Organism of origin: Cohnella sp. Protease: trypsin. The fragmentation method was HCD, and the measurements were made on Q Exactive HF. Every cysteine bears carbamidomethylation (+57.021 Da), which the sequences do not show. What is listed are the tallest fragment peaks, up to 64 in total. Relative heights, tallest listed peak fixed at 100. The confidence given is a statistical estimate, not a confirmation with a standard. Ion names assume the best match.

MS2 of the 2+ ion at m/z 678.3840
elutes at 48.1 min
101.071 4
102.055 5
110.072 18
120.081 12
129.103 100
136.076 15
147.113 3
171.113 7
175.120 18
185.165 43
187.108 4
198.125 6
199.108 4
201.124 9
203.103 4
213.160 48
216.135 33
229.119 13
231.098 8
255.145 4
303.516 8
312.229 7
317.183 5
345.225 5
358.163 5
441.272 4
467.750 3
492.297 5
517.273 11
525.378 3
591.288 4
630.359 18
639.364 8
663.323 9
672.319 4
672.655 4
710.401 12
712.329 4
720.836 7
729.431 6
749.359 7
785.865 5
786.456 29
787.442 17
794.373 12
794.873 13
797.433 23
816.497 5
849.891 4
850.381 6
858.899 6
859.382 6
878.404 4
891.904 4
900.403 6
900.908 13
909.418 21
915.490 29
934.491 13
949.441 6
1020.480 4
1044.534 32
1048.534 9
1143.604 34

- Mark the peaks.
  imm. E at 102.055 | y1 at 175.120 | a2 at 185.165 | b2 at 213.160 | b3 at 312.229 | VEE internal at 358.163 | b4 at 441.272 | y4 at 517.273 | y5 at 630.359 | y6 at 729.431 | y7 at 786.456 | y8 at 915.490 | y9 at 1044.534 | y10 at 1143.604

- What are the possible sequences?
  LVVEEGVINVER
Confidence: 99%

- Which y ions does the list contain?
  y1, y4, y5, y6, y7, y8, y9 and y10.

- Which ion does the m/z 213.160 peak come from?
  The peak at m/z 213.160 is assigned to b2, which represents the first 2 residues (LV), charge 1+.

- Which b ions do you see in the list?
  b2, b3 and b4.

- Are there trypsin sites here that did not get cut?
  There are none.